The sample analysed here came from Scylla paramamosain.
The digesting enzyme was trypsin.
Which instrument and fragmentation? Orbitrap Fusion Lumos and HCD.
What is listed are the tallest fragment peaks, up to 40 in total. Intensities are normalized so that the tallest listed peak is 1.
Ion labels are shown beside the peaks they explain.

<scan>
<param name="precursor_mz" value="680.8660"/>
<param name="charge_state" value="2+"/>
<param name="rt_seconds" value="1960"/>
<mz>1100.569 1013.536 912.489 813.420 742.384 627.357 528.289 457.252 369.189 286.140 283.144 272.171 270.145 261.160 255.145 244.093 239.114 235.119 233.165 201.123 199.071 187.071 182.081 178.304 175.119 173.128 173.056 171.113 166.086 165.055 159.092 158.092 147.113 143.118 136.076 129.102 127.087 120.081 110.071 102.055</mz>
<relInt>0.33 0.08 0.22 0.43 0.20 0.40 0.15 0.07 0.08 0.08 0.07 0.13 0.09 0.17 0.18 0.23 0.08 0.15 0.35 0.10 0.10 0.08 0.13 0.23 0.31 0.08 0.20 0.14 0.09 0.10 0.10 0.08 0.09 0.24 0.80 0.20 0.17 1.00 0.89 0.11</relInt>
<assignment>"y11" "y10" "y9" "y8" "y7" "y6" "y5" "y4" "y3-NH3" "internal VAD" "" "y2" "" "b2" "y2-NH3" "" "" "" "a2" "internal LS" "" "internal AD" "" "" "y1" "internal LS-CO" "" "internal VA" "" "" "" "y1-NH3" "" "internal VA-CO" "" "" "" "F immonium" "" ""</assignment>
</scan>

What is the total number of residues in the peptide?
A total of 13 residues.

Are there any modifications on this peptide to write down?
Negative.

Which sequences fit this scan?
FLSTVADVAANPR 99%